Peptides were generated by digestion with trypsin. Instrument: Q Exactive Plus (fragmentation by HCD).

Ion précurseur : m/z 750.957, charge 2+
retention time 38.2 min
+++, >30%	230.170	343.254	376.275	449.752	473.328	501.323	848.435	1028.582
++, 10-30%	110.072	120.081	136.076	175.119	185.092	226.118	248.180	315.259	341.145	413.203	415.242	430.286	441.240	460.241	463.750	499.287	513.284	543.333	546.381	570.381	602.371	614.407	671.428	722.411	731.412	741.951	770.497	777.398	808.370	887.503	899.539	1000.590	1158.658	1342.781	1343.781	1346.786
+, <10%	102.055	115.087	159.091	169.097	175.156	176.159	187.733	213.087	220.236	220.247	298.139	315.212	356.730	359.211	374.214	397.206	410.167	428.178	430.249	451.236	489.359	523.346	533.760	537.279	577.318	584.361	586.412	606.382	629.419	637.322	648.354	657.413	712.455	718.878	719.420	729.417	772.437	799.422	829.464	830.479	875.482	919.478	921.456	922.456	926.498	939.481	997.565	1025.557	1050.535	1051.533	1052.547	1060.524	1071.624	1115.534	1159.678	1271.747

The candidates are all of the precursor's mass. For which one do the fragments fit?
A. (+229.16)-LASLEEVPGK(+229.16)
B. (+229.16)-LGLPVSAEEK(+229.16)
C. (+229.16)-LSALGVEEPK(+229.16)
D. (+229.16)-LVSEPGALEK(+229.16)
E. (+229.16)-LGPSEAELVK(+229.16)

C fits best.

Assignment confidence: 99%
Interpreted peaks:
376.275  y1
473.328  y2
602.371  y3
731.412  y4
830.479  y5
887.503  y6
1000.590  y7
1071.624  y8
1158.658  y9
343.254  b1
430.286  b2
501.323  b3
614.407  b4
671.428  b5
770.497  b6
899.539  b7
1028.582  b8
584.361  y3-H2O
315.259  a1
586.412  a4
741.951  precursor-H2O(2+)
102.055  imm E
230.170  intact tag